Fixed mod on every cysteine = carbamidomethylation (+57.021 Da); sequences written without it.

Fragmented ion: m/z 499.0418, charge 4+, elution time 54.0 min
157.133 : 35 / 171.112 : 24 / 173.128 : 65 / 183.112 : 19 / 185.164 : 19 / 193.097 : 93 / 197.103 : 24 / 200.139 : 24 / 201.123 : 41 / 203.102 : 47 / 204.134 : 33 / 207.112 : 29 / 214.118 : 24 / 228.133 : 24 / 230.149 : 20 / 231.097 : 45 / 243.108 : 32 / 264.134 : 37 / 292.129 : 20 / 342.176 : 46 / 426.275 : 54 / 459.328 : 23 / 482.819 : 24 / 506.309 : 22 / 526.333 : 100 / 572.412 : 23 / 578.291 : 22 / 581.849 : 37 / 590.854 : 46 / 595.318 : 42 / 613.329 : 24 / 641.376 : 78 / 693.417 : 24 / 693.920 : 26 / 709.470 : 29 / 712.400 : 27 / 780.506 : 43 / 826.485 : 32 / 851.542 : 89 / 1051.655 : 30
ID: VNQIGTVTESIAAHLLAKK, 99%
Molecular formula: C88H153N25O27
Precursor mass error: +0.7 ppm
Explained intensity: 71%
Cleavages seen: 12 of 18
Order taken from the database: V1-N2, I4-T6, L16-K19
Peaks accounted for: int(IG) (171.11) | int(TV-CO) (173.13) | int(TV-H2O) (183.11) | int(AK) (200.14) | int(TV) (201.12) | int(TE-CO) (203.10) | b2 (214.12) | int(TE) (231.10) | int(NQ) (243.11) | b3 (342.18) | y8^2+ (426.28) | y4 (459.33) | y9^2+ (482.82) | y10^2+ (526.33) | y5 (572.41) | y11-H2O^2+ (581.85) | y11^2+ (590.85) | b6-H2O (595.32) | b6 (613.33) | y12^2+ (641.38) | y6 (709.47) | b7 (712.40) | y7 (780.51) | y16^2+ (826.49) | y8 (851.54) | y10 (1051.66)

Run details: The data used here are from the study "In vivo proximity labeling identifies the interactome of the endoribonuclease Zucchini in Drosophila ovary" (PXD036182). The specimen is from Drosophila melanogaster. Recorded for this sample: material: ovary; genotype: transgenic Zucchini-TurboID; treatment: bait: Zucchini-TurboID; extract: streptavidin-enriched biotinylated peptides. Enzyme used for proteolysis: trypsin. MS instrument: Orbitrap Eclipse | fragmentation: HCD.